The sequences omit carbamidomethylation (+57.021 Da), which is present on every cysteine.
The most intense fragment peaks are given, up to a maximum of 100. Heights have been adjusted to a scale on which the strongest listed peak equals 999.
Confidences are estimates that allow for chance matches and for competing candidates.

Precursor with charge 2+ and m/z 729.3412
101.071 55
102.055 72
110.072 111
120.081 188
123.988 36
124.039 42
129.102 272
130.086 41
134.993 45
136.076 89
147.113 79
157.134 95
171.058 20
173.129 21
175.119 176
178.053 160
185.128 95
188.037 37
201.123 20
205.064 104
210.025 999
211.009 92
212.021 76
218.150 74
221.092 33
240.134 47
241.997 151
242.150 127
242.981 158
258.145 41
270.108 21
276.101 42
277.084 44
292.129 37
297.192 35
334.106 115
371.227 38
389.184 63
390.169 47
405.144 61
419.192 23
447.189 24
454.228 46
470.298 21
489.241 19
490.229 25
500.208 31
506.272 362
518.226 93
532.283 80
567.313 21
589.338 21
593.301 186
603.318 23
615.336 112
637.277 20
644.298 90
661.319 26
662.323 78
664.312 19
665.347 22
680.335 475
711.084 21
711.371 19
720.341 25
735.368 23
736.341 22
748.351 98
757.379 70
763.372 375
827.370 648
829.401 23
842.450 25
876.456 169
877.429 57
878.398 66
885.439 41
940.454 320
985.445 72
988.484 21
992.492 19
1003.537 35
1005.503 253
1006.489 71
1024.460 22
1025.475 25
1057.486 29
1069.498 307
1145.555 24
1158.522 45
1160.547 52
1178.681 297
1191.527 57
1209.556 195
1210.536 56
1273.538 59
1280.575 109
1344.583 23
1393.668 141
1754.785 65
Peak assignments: 175.12 = y1 | 506.27 = y4 | 593.30 = y5 | 680.34 = y6 | 827.37 = y7 | 940.45 = y8 | 1069.50 = y9 | 1273.54 = y11 | 637.28 = y11 2+ | 1344.58 = y12 | 185.13 = b2 | 242.15 = b3 | 389.18 = b4 | 518.23 = b5 | 489.24 = y4-NH3 | 662.32 = y6-H2O | 763.37 = y7-CH4SO | 876.46 = y8-CH4SO | 1005.50 = y9-CH4SO | 1209.56 = y11-CH4SO | 454.23 = b5-CH4SO | 567.31 = b6-CH4SO | 157.13 = a2 | 490.23 = a5 | 720.34 = parent-H2O 2+ | 276.10 = internal AGM(ox) | 334.11 = internal GM(ox)E | 390.17 = internal M(ox)EI | 405.14 = internal AGM(ox)E | 419.19 = internal SPSF | 447.19 = internal GM(ox)EI | 102.06 = imm E | 120.08 = imm F
Rank 1: LAGM(ox)EIM(ox)SSPSFR 0.99
Calculated mass: 1456.6690 Da
Error: -0.8 ppm
Share of listed intensity explained: 49%
Bond coverage: 10 of 12
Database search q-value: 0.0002
Protein match: HAM1-like N-terminal domain-containing protein (ACA1_113500, L8H497)
Taxon: Acanthamoeba castellanii

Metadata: The sample material stems from Acanthamoeba castellanii str. Neff. Proteins were cut into peptides with trypsin.